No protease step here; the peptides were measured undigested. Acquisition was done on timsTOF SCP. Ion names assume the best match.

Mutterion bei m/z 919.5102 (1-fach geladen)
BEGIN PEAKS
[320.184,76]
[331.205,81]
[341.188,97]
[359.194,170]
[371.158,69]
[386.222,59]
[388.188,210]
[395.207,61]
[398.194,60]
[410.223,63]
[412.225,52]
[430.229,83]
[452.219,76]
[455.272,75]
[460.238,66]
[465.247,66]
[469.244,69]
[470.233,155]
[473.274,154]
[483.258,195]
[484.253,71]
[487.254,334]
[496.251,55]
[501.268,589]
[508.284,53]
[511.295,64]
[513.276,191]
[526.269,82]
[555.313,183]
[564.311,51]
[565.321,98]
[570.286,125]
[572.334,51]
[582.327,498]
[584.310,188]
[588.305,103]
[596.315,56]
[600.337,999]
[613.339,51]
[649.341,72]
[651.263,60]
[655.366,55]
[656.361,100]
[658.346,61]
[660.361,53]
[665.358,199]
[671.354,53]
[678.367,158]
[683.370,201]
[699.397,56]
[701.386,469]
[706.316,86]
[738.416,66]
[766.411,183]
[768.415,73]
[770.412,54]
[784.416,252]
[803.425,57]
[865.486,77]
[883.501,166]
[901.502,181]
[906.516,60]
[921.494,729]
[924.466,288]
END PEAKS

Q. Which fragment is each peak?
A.
320.184  y3 +TTV
678.367  y7
430.229  b4
501.268  b5 +A
600.337  b6 +V
701.386  b7 +T
660.361  y7-H2O
412.225  b4-H2O
483.258  b5-H2O
582.327  b6-H2O
683.370  b7-H2O
784.416  b8-H2O
473.274  a5
572.334  a6
901.502  precursor-H2O
359.194  int STAV
388.188  int QSTA
484.253  b5-H2O isotope

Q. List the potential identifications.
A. IQSTAVTTV (99%)

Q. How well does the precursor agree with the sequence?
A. Error in ppm: +0.8 (calculated m/z 919.5095).